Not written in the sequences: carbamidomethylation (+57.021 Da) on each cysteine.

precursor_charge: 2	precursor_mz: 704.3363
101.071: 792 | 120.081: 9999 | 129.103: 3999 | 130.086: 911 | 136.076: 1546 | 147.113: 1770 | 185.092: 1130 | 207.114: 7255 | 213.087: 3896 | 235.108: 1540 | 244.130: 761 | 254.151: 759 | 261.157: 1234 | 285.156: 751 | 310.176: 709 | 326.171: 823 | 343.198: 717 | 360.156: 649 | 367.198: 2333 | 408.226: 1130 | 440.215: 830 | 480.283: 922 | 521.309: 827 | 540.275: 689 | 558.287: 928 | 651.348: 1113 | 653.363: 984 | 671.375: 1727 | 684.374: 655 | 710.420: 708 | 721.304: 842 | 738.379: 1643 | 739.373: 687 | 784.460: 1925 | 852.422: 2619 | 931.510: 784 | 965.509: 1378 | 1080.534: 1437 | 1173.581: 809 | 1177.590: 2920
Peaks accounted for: {"120.081": "imm(F)", "129.103": "y1-H2O", "130.086": "y1-NH3", "136.076": "imm(Y)", "147.113": "y1", "207.114": "a2", "235.108": "b2", "244.130": "y2-NH3", "261.157": "y2", "408.226": "y3", "521.309": "y4", "684.374": "y5"}
What it could be: {"SFESCLYLFNK": "99%"}
PTMs: only the fixed ones | Formula: C65H94N14O19S | Calculated mass: 1406.6540 Da | Mass error: +2.8 ppm | Explained intensity: 47% | Backbone bonds with an ion: 6 of 10 | Residues whose order the peaks leave open: S1-F2, E3-L6
Looks chimeric with: DKVNTLIFPDLNSGNIGYK (3+, m/z 703.37): y2 310.176, b3 343.198, y3 367.198, y4 480.283, b5 558.287, y6 651.348, b6 671.375, y7 738.379, b7 784.460, y8 852.422, y9 965.509, y10 1080.534, y11 1177.590

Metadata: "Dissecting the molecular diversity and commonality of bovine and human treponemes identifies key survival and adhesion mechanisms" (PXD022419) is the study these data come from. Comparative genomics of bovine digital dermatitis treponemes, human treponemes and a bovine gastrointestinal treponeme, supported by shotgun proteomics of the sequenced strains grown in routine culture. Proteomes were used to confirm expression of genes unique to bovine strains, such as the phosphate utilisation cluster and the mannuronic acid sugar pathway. The sample: material: cell pellet. Proteins were digested with trypsin. Acquisition was done on Q Exactive.